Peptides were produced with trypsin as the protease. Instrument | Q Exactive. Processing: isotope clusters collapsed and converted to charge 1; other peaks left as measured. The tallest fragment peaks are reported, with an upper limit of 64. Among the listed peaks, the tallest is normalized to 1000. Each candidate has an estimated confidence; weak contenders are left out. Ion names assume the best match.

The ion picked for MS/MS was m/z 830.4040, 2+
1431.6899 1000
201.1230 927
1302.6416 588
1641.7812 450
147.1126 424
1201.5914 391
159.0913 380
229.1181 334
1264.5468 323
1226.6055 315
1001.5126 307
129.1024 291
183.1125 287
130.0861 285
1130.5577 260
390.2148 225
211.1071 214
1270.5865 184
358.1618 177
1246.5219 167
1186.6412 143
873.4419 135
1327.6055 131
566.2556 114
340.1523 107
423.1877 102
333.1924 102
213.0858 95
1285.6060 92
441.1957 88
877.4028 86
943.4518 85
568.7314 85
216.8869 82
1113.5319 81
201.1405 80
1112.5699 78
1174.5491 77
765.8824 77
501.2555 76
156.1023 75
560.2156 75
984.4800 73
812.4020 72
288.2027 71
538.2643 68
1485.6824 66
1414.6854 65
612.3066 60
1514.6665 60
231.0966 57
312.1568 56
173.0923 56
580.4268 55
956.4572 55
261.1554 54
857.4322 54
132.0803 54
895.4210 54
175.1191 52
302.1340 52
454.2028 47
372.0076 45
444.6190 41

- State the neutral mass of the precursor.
  Computed: 1658.793 Da. Method: (m/z − 1.00728) × 2.

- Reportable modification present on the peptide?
  Nope.

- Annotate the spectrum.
  147.1126 y1, 333.1924 y2, 390.2148 y3, 873.4419 y7, 1001.5126 y8, 501.2555 y8^2, 1130.5577 y9, 1201.5914 y10, 1302.6416 y11, 1431.6899 y12, 765.8824 y13^2, 229.1181 b2, 358.1618 b3, 943.4518 b8, 1270.5865 b11, 1327.6055 b12, 129.1024 y1-H2O, 130.0861 y1-NH3, 984.4800 y8-NH3, 1113.5319 y9-NH3, 1285.6060 y11-NH3, 211.1071 b2-H2O, 340.1523 b3-H2O, 441.1957 b4-H2O, 201.1230 a2, 173.0923 TA internal, 213.0858 ET-H2O internal, 231.0966 ET internal, 302.1340 ETA internal, 159.0913 imm W

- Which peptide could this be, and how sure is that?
  1) EVETAEQRPTEGWK, secure, 99%

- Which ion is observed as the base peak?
  The m/z 1431.6899 peak is y12, meaning the last 12 residues (ETAEQRPTEGWK), charge 1+.